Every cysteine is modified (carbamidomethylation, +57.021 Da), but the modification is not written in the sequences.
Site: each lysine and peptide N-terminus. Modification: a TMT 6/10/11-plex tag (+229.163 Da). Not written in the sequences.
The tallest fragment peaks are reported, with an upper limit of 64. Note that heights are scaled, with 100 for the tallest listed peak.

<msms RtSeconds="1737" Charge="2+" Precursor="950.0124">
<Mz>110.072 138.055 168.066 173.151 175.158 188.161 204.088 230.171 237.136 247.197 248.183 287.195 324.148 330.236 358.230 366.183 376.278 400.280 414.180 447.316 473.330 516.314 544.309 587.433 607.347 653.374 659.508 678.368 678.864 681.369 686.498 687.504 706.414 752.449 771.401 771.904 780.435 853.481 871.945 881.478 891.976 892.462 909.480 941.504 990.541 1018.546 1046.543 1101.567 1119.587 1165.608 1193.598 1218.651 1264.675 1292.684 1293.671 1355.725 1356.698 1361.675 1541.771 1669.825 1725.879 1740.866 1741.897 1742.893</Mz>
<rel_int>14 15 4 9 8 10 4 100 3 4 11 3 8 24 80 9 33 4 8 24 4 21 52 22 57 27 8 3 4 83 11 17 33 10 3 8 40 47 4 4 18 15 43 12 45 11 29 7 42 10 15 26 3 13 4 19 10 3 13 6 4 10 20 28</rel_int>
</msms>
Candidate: QWHVEHFVCAK, probability 99%
Molecular formula: C82[13C]8H133N21[15N]2O20S | Precursor mass error: +4.0 ppm | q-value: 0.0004
Interpreted peaks:
  376.28 y1 +K
  447.32 y2 +A
  607.35 y3 +C
  706.41 y4 +V
  853.48 y5 +F
  990.54 y6 +H
  1119.59 y7 +E
  1218.65 y8 +V
  1355.73 y9 +H
  678.37 y9^2
  771.40 y10^2 +W
  358.23 b1 +Q
  544.31 b2 +W
  681.37 b3 +H
  780.44 b4 +V
  909.48 b5 +E
  1046.54 b6 +H
  1193.60 b7 +F
  1292.68 b8 +V
  1101.57 y7-H2O
  892.46 b5-NH3
  330.24 a1
  516.31 a2
  653.37 a3
  1018.55 a6
  1165.61 a7
  1264.68 a8
  941.50 p-NH3^2
  237.14 int HV
  324.15 int WH
  414.18 int EHF
  110.07 imm H
  230.17 tag ion
  678.86 y9^2 iso1

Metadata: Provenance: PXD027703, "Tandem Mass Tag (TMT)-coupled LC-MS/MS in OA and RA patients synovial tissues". The sample comes from Homo sapiens. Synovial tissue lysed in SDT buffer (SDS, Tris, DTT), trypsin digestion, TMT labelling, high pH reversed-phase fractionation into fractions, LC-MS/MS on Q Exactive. The sample: run type: fraction series; material: synovial tissue; mixed groups: rheumatoid arthritis pools and osteoarthritis pools; extract: high pH reversed-phase peptide fraction. The protein sample was treated with trypsin for digestion. Run on Q Exactive, fragmented with HCD.